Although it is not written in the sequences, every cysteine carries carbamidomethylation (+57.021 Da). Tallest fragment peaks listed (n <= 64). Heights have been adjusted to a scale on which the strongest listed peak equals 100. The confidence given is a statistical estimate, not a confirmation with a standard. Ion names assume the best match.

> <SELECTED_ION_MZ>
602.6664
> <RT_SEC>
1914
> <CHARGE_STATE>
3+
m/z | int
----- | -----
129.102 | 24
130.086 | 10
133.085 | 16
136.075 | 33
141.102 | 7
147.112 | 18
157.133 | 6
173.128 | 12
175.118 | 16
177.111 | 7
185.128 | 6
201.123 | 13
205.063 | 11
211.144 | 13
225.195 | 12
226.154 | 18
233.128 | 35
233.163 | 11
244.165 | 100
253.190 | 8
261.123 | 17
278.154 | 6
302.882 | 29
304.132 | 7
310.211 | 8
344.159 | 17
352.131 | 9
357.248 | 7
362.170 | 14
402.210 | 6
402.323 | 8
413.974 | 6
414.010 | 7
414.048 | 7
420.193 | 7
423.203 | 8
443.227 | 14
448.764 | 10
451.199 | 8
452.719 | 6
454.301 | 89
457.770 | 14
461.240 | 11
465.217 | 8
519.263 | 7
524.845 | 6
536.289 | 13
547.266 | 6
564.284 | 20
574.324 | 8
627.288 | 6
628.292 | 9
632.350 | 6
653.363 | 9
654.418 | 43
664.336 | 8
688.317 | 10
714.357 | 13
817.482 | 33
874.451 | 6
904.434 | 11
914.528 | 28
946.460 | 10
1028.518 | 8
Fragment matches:
- y1-H2O, 129.102
- y1-NH3, 130.086
- imm. Y, 136.075
- y1, 147.112
- internal-TV-CO, 173.128
- internal-TV, 201.123
- internal-GM[Oxidation], 205.063
- internal-PL, 211.144
- y2-H2O, 226.154
- internal-PY-CO, 233.128
- a2, 233.163
- y2, 244.165
- internal-PY, 261.123
- internal-GM[Oxidation]V, 304.132
- internal-VPL, 310.211
- internal-PYT-H2O, 344.159
- internal-FGM[Oxidation], 352.131
- y3, 357.248
- internal-PYT, 362.170
- y8-H2O^2+, 448.764
- internal-FGM[Oxidation]V, 451.199
- y4, 454.301
- y8^2+, 457.770
- internal-PYTV, 461.240
- b4, 465.217
- a5, 536.289
- b5, 564.284
- y6, 654.418
- y7, 817.482
- b9-H2O, 874.451
- y8, 914.528
Putative peptide: LFGM[Oxidation]VLGSAPYTVPLPK 99%
Chemical formula: C86H136N18O22S
Calculated monoisotopic mass: 1804.9797 Da
Share of listed intensity explained: 69%
Protein match: MICOS complex subunit Mic60 (Immt, Q8CAQ8)
Position in protein: 85-101
Species: Mus musculus
Neutral mass: 1804.977 Da
Order not fixed by the main ion series: L1-M4, L6-A9, T12-V13

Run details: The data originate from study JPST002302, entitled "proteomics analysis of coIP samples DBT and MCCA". The sample analysed here came from Mus musculus. The sample: treatment: anti-DBT antibody pull-down. Protease used: trypsin. The mass spectrometer used was Q Exactive, with HCD as the fragmentation method.